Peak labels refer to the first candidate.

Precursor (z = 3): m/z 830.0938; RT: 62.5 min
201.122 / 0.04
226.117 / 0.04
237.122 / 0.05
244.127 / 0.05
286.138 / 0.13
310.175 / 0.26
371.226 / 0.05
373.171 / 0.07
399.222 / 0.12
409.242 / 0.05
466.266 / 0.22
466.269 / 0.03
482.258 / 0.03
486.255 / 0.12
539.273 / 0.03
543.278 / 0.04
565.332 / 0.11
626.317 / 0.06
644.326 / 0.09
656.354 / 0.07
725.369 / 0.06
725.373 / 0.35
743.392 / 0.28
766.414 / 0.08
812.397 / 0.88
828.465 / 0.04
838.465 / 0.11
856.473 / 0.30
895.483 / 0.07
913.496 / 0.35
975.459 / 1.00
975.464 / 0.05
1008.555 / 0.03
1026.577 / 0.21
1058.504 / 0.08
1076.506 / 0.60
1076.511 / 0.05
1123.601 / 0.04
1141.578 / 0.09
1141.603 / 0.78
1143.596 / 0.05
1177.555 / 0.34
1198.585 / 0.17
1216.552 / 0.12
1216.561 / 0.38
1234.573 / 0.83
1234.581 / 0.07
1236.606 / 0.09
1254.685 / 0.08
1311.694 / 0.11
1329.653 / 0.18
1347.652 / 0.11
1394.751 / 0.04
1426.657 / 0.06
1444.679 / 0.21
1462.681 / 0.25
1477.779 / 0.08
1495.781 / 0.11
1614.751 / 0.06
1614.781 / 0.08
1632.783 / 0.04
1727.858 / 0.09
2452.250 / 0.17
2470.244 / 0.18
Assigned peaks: 310.175 y2+ +YK, 409.242 y3+ +V, 466.266 y4+ +G, 565.332 y5+ +V, 725.369 y6+ +C[Carbamidomethyl], 812.397 y7+ +S, 975.459 y8+ +Y, 1076.506 y9+ +T, 1177.555 y10+ +T, 1234.581 y11+ +G, 1347.652 y12+ +L, 1462.681 y13+ +D, 1632.783 y15+ +GI, 244.127 b2+ +DK, 373.171 b3+ +E, 486.255 b4+ +L, 543.278 b5+ +G, 644.326 b6+ +T, 743.392 b7+ +V, 856.473 b8+ +I, 913.496 b9+ +G, 1026.577 b10+ +I, 1141.603 b11+ +D, 1254.685 b12+ +L, 1311.694 b13+ +G, 656.354 b13++, 1058.504 y9-H2O+, 1216.561 y11-H2O+, 1329.653 y12-H2O+, 1444.679 y13-H2O+, 1614.781 y15-H2O+, 1727.858 y16-H2O+, 226.117 b2-H2O+, 626.317 b6-H2O+, 725.373 b7-H2O+, 838.465 b8-H2O+, 895.483 b9-H2O+, 1008.555 b10-H2O+, 1123.601 b11-H2O+, 1394.751 b14-H2O+, 1495.781 b15-H2O+, 201.122 internal TV, 286.138 internal GID, 371.226 internal KEL, 399.222 internal IGID
ID: DKELGTVIGIDLGTTYSC[Carbamidomethyl]VGVYK (confidence 99%)
Modifications: carbamidomethylation on C18 | Molecular formula: C110H178N26O37S | Calculated monoisotopic mass: 2487.2567 Da | Intensity explained: 80% | Bond coverage: 20 of 22 | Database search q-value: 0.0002 | Source protein: Endoplasmic reticulum chaperone BiP (Hsc70-3, P29844) | Taxon: Drosophila melanogaster | Neutral mass: 2487.260 Da

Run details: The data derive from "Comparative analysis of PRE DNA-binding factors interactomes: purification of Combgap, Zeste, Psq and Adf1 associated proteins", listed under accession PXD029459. The origin of the sample is Drosophila melanogaster. Sample conditions: strain: S2 cells; material: nuclear extract; extract: immunoprecipitation eluate. The digesting enzyme was trypsin. Source instrument: Orbitrap Fusion Lumos.